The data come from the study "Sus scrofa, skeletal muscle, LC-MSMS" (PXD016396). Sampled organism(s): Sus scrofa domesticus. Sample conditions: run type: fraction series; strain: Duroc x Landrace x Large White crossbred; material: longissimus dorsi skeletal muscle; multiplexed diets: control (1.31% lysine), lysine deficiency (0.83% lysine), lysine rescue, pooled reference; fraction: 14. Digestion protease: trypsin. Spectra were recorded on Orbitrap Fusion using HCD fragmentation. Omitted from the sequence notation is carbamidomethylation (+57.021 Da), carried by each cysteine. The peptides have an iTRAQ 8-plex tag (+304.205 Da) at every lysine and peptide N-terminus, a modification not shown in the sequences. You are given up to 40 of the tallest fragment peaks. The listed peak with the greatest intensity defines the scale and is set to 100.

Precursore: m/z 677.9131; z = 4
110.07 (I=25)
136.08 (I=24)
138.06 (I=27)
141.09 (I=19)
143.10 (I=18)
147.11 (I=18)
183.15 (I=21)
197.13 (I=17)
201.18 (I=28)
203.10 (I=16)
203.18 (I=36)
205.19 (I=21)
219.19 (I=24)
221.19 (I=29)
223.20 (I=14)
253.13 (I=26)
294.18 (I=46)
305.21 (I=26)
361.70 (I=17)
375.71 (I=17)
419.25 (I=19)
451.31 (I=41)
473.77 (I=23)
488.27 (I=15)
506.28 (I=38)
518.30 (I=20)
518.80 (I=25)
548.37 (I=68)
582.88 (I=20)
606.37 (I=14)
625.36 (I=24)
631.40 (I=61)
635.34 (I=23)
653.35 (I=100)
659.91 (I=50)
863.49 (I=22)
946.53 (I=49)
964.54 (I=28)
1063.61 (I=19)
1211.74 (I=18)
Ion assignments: 451.31 = y1 +K; 548.37 = y2 +P; 582.88 = y5 2+ +PSK; 631.40 = y6 2+ +P; 659.91 = y7 2+ +G; 419.25 = b1 +N; 506.28 = b2 +S; 653.35 = b3 +F; 863.49 = b5 +PI; 964.54 = b6 +T; 1063.61 = b7 +V; 488.27 = b2-H2O; 635.34 = b3-H2O; 946.53 = b6-H2O; 625.36 = a3
Possible peptides:
  NSFPITVITLGPPSKPK (confidence 0.99)
Molecular formula: C105[13C]21H210N29[15N]3O32
Mass error: -6.3 ppm
Matched intensity: 50%
Residues the ladder does not order: P4-I5, I8-L10, P13-K15